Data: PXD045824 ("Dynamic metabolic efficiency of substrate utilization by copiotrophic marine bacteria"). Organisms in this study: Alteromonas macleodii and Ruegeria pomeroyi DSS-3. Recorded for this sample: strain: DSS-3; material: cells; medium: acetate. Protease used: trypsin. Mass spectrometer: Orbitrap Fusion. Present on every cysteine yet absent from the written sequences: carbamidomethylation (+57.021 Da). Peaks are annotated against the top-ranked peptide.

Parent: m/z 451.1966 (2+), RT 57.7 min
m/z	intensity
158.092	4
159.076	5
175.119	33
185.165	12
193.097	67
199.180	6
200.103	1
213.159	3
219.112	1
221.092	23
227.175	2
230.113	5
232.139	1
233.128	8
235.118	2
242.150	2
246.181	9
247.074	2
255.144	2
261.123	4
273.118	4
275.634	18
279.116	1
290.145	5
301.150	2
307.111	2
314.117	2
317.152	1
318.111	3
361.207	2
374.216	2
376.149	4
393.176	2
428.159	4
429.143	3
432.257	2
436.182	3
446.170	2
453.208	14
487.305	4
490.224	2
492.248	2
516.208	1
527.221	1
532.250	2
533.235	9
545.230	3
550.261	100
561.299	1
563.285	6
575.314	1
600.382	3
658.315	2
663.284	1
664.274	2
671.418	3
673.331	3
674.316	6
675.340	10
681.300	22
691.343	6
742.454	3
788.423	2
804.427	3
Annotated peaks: 550.261 [y4+], 193.097 [a2+], 175.119 [y1+], 221.092 [b2+], 681.300 [y5+], 275.634 [y4++], 453.208 [y3+], 533.235 [y4-NH3+], 233.128 [PY-CO internal], 290.145 [y2+], 273.118 [y2-NH3+], 376.149 [PYD internal], 261.123 [PY internal], 158.092 [y1-NH3+], 436.182 [y3-NH3+], 532.250 [y4-H2O+], 664.274 [y5-NH3+], 663.284 [y5-H2O+]
Interpretation: GYMPYDR - 99%
Theoretical neutral mass: 900.3800 Da | Error: -1.5 ppm | Explained intensity: 69% | Protein: Large ribosomal subunit protein bL35 (rpmI, Q5LMG4) | Position in protein: 60-66 | Species: Ruegeria pomeroyi | Observed mass: 900.379 Da